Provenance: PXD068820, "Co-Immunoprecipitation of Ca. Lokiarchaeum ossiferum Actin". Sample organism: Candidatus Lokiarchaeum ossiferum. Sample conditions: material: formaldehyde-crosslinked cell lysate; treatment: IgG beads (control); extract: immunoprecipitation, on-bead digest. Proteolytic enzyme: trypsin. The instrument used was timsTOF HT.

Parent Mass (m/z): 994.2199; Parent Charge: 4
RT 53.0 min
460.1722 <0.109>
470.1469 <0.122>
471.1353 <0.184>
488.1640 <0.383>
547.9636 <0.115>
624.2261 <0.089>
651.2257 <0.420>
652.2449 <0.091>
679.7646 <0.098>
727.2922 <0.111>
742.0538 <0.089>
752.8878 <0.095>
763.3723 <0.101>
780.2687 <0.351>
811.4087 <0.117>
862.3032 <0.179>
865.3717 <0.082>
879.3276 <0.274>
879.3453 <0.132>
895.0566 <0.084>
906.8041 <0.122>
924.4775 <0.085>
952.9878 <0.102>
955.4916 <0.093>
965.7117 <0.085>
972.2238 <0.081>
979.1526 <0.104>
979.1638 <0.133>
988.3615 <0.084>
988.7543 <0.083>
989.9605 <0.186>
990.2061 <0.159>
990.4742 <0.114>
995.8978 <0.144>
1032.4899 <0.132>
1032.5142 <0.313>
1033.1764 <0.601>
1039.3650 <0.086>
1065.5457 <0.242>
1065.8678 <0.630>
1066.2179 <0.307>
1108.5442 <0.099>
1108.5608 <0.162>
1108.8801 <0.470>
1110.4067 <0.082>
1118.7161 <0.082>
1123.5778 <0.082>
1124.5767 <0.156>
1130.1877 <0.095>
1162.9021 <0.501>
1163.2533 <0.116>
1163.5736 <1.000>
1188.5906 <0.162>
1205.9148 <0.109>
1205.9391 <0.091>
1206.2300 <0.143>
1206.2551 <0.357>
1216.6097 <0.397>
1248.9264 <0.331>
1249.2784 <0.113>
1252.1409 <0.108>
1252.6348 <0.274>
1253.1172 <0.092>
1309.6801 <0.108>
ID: DNEEYEVC(cam)AFTIAGEQNVGTLEEQDRKYPAELAGK, probability 90%
Modified residues: carbamidomethylation on C8; Error: +4.6 ppm; Intensity explained: 47%; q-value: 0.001; Observed mass: 3972.850 Da; Stretches of unproven order: D1-N2, F10-I12, G14-E15, Q16-V18, T20-E22, E23-K35
Assignments: b4-H2O (470.1469) | b4-NH3 (471.1353) | b4 (488.1640) | b5 (651.2257) | y13++ (752.8878) | b6 (780.2687) | y22+++ (811.4087) | b7-NH3 (862.3032) | b7 (879.3453) | y16++ (924.4775) | y17++ (952.9878) | y26+++ (955.4916) | y27+++ (979.1638) | precursor-NH3++++ (989.9605) | precursor-NH3++++ isotope (990.2061) | y28+++ (1032.5142) | b8 (1039.3650) | y29+++ (1065.5457) | y30+++ (1108.5442) | b9 (1110.4067) | y20++ (1123.5778) | y31+++ (1162.9021) | y32+++ (1205.9148) | y32+++ isotope (1206.2551) | y22++ (1216.6097) | y33+++ (1248.9264) | y23++ (1252.1409) | y23++ isotope (1252.6348)